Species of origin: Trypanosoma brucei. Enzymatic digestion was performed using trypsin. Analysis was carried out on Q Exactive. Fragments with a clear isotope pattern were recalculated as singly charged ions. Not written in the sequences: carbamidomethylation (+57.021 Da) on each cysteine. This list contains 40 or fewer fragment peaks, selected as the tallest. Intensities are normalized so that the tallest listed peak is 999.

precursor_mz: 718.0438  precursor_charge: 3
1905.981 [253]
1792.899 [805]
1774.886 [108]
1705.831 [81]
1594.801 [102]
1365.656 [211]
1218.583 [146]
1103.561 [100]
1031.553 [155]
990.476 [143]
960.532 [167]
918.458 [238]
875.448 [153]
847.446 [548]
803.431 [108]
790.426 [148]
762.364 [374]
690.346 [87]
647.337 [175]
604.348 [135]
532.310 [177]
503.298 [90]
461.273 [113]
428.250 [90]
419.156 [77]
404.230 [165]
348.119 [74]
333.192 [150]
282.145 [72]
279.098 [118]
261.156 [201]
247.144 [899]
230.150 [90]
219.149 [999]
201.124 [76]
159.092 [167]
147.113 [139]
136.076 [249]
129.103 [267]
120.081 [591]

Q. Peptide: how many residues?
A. The peptide is 19 residues long.

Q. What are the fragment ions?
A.
- y1, 147.113
- y2, 261.156
- y4, 461.273
- y5, 532.310
- y6, 647.337
- y7, 762.364
- y8, 875.448
- y9, 990.476
- y10, 1103.561
- y11, 1218.583
- y12, 1365.656
- y14, 1594.801
- y16, 1792.899
- y17, 1905.981
- b2, 247.144
- y1-H2O, 129.103
- y16-H2O, 1774.886
- b9-H2O, 1031.553
- a2, 219.149
- int SL, 201.124
- int TK, 230.150
- int PTTK, 428.250
- int PTTKFD, 690.346
- imm F, 120.081

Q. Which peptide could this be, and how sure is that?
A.
  FVLPTTKFDLDIDDASLNK (confidence 0.99)

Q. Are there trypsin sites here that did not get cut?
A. Cleavage did not occur after K7; the total is 1.